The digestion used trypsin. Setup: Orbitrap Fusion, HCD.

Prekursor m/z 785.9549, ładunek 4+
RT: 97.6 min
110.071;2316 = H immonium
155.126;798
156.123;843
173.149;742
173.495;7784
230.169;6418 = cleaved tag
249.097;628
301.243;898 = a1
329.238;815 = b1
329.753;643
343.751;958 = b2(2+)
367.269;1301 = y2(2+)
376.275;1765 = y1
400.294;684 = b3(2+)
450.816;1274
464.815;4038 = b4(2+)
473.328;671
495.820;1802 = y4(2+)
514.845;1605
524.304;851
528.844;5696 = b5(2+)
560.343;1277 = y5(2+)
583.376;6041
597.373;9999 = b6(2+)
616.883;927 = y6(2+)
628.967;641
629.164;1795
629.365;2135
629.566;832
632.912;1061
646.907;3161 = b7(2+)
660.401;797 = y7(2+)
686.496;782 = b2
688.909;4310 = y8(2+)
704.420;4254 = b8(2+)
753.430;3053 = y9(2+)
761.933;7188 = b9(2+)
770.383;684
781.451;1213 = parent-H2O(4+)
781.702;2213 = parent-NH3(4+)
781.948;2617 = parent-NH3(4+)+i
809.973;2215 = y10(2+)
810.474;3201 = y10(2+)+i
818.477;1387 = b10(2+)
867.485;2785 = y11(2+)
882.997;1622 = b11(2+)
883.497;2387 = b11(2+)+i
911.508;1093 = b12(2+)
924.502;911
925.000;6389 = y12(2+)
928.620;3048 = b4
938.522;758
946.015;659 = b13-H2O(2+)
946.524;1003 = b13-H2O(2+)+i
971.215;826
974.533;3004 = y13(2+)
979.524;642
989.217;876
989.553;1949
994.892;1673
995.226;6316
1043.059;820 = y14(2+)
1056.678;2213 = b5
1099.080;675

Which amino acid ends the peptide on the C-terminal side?
Lysine [K].

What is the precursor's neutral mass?
In daltons, 3139.790, from (m/z − 1.00728) × 4.

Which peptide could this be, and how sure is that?
1. (tmt)-VK(tmt)LEQHVDDLEGSLEQEK(tmt)K(tmt) (prob. 0.99)